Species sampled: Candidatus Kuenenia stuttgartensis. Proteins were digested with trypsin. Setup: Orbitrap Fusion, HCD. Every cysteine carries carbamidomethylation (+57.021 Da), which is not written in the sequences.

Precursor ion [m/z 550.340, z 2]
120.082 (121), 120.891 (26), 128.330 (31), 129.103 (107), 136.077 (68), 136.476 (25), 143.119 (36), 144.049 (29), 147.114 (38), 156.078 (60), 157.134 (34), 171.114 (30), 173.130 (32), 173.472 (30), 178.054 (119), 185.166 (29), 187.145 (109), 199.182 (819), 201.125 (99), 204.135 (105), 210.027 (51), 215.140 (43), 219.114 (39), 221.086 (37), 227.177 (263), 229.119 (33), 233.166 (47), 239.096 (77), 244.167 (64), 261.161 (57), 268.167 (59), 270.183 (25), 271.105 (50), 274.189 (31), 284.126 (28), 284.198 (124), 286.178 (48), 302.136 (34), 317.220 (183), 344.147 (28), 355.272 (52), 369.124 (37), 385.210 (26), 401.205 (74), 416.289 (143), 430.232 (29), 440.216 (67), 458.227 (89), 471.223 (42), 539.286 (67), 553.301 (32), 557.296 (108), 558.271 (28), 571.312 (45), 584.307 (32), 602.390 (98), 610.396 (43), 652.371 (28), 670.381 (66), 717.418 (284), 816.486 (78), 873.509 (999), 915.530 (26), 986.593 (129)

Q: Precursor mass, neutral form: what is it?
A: Using (m/z − 1.00728) × 2, the mass is 1098.665 Da.

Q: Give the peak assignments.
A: y1 147.114, y2 204.135, y3 317.220, y4 416.289, y6 602.390, y7 717.418, y8 816.486, y9 873.509, y10 986.593, b2 227.177, b3 284.198, y1-H2O 129.103, a2 199.182, internal LG-CO 143.119, internal LG 171.114, internal SVV-H2O 268.167, internal LGV 270.183, internal VDS-H2O 284.126, internal SVV 286.178, internal VDS 302.136, internal LGVD 385.210, internal VDSV 401.205

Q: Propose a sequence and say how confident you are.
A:
1) LLGVDSVVIGK (99%)

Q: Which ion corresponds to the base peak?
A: Ion y9 is the peak at m/z 873.509: the last 9 residues (GVDSVVIGK), charge 1+.

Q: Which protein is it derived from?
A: Penicillin-binding protein activator LpoB (KsCSTR_19860, Q1Q2L7, Kuenenia stuttgartiensis), residues 121 to 131.